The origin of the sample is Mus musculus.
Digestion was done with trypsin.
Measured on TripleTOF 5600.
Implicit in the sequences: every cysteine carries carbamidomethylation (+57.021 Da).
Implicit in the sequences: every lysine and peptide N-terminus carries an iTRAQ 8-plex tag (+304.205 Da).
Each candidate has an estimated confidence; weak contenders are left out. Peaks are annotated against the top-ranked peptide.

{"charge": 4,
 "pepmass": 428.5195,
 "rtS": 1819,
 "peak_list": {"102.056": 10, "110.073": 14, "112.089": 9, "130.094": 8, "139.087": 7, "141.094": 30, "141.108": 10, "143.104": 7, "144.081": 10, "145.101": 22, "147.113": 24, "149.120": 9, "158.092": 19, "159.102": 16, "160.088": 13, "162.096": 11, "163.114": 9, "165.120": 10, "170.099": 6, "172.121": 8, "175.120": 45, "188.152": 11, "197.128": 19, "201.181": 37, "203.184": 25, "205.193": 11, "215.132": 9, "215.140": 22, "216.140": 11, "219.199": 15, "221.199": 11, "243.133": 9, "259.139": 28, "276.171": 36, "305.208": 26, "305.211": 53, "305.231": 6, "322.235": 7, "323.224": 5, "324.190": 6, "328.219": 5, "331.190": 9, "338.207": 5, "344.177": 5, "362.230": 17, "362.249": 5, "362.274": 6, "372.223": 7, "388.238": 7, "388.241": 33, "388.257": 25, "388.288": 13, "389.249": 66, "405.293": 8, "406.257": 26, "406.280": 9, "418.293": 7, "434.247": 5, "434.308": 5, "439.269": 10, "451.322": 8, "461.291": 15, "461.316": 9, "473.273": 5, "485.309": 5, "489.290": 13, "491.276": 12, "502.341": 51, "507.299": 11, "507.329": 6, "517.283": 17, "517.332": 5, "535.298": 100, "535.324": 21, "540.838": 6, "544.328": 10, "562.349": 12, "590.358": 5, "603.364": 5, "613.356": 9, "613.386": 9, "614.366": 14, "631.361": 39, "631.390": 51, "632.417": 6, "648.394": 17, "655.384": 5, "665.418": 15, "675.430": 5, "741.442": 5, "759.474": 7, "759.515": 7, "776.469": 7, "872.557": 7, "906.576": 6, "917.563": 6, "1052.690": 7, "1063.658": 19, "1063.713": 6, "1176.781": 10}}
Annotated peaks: 102.056 (imm(E)) | 158.092 (y1-NH3) | 175.120 (y1) | 259.139 (y2-NH3) | 276.171 (y2) | 305.211 (cleaved tag) | 372.223 (y3-NH3) | 389.249 (y3) | 406.257 (b1) | 485.309 (y4-NH3) | 502.341 (y4) | 507.299 (a2) | 517.283 (b2-H2O) | 535.298 (b2) | 540.838 (b4²⁺) | 613.356 (y5-H2O) | 648.394 (b3) | 675.430 (internal ELK) | 1063.658 (y6) | 1176.781 (y7)
Proposed peptide: TELKELLTR
Confidence: 99%
Modified residues: only the fixed ones
Calculated mass: 1710.0501 Da
Intensity explained: 36%
Cleavages seen: 8 of 8
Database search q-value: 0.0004
Species: Mus musculus
Observed mass: 1710.049 Da
Residues whose order the peaks leave open: none